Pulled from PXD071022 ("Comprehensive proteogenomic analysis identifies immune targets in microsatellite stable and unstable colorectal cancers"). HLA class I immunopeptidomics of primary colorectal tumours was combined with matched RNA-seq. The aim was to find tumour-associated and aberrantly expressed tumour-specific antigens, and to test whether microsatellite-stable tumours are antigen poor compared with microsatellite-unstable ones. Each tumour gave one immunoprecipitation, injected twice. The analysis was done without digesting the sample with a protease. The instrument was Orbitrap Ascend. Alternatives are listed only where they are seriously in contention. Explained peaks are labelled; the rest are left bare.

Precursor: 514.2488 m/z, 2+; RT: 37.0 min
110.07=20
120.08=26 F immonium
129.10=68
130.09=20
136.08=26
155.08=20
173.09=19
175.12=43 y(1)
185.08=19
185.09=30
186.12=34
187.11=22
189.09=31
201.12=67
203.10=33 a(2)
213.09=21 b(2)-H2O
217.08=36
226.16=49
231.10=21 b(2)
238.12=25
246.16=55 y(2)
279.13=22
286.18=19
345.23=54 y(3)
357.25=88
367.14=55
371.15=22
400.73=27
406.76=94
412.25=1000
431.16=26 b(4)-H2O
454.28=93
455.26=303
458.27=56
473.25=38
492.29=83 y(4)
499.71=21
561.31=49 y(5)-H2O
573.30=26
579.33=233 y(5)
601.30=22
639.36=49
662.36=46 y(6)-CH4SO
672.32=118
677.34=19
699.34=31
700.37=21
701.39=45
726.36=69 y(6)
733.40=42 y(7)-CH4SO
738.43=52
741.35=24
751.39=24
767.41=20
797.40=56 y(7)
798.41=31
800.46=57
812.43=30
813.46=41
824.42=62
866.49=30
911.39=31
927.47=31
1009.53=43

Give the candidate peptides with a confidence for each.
{"ETAM[Oxidation]SFVAR": "99%"}